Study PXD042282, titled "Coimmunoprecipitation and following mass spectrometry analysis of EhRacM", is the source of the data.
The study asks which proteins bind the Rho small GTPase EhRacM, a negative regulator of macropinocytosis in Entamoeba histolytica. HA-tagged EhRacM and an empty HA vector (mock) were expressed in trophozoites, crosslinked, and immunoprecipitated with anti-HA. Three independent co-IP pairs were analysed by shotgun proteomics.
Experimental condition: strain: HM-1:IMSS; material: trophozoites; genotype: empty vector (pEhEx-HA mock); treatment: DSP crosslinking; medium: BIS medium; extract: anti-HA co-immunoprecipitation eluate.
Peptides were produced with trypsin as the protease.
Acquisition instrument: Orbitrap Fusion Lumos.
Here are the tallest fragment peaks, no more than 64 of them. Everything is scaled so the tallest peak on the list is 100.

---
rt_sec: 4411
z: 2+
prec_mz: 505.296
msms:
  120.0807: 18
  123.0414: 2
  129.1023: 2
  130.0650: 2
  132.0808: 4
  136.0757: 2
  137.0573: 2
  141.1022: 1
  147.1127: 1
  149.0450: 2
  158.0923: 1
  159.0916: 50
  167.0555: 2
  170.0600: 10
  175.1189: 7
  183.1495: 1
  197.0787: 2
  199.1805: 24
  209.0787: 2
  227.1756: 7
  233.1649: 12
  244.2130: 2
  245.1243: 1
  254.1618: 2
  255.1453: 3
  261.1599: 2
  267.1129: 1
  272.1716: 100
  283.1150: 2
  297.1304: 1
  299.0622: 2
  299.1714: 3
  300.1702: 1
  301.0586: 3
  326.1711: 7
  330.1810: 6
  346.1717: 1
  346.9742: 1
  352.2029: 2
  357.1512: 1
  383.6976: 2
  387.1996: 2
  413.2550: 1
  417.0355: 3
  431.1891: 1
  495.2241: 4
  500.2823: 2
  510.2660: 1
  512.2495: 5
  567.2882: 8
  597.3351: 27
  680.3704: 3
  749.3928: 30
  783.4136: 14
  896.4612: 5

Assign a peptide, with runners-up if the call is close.
LIWPLDPR
Certainty: 0.99

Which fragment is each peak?
y1-NH3 158.0923
immonium W 159.0916
y1 175.1189
a2 199.1805
b2 227.1756
y2-H2O 254.1618
y2-NH3 255.1453
y2 272.1716
y5(2+) 299.1714
internal IW 300.1702
internal PLD 326.1711
y6-NH3(2+) 383.6976
y3 387.1996
b3 413.2550
y4 500.2823
internal WPLD 512.2495
y5 597.3351
y6 783.4136

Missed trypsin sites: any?
No missed cleavages.